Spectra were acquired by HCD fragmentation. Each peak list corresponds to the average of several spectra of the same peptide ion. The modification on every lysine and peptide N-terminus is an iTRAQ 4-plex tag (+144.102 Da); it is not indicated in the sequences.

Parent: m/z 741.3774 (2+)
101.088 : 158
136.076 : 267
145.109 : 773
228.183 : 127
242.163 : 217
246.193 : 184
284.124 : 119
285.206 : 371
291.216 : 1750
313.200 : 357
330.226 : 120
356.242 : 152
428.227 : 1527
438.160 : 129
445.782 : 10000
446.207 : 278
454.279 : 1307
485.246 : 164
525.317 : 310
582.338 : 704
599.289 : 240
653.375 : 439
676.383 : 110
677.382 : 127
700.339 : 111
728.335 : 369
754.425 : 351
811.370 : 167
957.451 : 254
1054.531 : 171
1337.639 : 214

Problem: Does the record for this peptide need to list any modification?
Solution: No modifications to list.

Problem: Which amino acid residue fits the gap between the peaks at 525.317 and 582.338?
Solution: Observed 57.021, residue mass 57.021, matched to glycine (G).

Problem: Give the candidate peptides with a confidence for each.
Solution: PADGNETAGAYK (0.99)

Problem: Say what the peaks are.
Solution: 136.076 imm(Y), 145.109 whole tag, 242.163 b1, 285.206 a2, 291.216 y1, 313.200 b2, 428.227 b3, 454.279 y2, 485.246 b4, 525.317 y3, 582.338 y4, 599.289 b5, 653.375 y5, 700.339 a6, 728.335 b6, 754.425 y6, 811.370 b7-18, 1054.531 y9

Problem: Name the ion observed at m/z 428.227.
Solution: m/z 428.227 is due to b3, that is, the first 3 residues (PAD), charge 1+.